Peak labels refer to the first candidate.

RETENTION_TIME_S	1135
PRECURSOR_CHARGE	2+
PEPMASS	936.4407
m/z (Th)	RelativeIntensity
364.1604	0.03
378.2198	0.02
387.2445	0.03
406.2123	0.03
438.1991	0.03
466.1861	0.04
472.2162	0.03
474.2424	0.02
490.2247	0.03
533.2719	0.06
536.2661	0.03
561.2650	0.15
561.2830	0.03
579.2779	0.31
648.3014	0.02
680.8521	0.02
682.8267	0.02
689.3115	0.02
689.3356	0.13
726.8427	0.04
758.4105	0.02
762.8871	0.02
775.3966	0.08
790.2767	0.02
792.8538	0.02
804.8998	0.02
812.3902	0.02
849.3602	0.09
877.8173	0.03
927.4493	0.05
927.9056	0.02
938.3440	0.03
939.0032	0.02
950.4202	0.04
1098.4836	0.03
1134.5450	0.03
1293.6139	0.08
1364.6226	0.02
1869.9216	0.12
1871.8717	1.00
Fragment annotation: {"689.3356": "y7", "849.3602": "y8 +C[Carbamidomethyl]", "950.4202": "y9 +T", "1293.6139": "y12 +PVF", "1364.6226": "y13 +A", "682.8267": "y13^2+", "579.2779": "b6", "775.3966": "b8 +PV", "490.2247": "b5-H2O", "561.2650": "b6-H2O", "927.4493": "precursor-H2O^2+", "1871.8717": "precursor"}
Proposed peptides:
* YGLSSAPVFTC[Carbamidomethyl]PAGASMR	90%
Mods: carbamidomethylation on C11
Molecular formula: C81H126N22O25S2
Explained intensity: 70%
Bond coverage: 6 of 17
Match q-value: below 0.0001
Source protein: Glycosyl transferase group 1 (Amuc_0637, B2UPJ7)
Protein positions: 191-208
Taxon: Akkermansia muciniphila
Measured neutral mass: 1870.867 Da
Residues whose order the peaks leave open: Y1-S5, P7-V8, P12-R18

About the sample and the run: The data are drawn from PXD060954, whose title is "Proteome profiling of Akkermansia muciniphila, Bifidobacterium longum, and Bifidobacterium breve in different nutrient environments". Material from Akkermansia muciniphila ATCC BAA-835 was analysed. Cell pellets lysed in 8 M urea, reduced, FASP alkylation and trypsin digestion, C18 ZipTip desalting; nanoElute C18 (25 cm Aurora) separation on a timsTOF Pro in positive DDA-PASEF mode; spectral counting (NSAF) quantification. The sample: strain: ATCC BAA-835; treatment: monoculture; medium: BHI base medium; material: cell pellet; time: 24 h. The protease used was trypsin. Spectrometer: timsTOF Pro.